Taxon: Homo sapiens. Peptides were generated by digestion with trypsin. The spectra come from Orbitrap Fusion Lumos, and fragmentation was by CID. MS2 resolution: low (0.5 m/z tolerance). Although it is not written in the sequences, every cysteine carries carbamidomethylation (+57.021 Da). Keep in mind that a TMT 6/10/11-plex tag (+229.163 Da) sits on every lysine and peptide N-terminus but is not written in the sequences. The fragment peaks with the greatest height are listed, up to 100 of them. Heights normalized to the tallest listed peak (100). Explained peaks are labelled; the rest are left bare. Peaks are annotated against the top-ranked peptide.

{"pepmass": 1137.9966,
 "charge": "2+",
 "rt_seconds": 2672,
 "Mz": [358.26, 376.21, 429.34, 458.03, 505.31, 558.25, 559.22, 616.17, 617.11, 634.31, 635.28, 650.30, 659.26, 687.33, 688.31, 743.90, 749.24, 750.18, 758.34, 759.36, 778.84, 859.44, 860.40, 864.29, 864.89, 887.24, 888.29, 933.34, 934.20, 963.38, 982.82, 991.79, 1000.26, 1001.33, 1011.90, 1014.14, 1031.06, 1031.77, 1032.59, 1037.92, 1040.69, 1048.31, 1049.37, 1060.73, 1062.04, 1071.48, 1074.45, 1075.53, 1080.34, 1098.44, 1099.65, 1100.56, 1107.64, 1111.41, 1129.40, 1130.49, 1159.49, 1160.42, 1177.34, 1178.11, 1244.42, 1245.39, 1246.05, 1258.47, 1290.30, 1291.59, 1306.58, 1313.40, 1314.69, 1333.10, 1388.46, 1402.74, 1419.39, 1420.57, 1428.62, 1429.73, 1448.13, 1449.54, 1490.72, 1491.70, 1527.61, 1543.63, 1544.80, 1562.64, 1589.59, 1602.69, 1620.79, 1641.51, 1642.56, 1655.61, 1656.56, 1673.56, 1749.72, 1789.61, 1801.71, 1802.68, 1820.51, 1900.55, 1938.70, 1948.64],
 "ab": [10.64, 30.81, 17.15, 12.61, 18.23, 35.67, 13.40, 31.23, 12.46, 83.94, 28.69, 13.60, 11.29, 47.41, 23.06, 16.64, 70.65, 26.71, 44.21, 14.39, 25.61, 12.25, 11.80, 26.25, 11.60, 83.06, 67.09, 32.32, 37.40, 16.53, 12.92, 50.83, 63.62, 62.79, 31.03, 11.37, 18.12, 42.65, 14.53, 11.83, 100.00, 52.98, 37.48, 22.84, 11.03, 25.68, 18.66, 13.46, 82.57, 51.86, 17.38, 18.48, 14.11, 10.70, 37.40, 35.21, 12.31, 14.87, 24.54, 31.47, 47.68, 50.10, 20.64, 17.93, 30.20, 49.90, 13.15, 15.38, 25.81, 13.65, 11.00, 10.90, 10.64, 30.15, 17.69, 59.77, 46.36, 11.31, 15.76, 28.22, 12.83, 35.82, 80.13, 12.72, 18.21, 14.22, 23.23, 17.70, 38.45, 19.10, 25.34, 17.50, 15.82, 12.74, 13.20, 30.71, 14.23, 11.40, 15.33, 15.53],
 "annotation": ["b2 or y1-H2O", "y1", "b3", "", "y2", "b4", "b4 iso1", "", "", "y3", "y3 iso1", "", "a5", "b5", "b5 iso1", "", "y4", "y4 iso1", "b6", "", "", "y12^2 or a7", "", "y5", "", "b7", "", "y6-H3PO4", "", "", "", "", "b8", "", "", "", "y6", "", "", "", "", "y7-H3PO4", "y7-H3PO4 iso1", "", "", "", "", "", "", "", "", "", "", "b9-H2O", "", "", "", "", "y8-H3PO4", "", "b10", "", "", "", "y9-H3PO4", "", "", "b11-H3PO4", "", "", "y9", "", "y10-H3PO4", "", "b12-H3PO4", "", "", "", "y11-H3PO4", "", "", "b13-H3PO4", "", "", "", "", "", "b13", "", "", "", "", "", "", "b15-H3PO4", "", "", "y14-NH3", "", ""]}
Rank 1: GAAEEAELEDS[Phospho]DDEEK
Reliability: 99%
Next best: n/a
Molecular formula: C84[13C]8H146N19[15N]2O43P | Calculated monoisotopic mass: 2273.9830 Da | From protein: Tuftelin-interacting protein 11 (TFIP11, Q9UBB9) | Protein positions: 88-103 | Species: Homo sapiens | Neutral mass: 2273.979 Da | Order taken from the database: G1-A3, E9-D10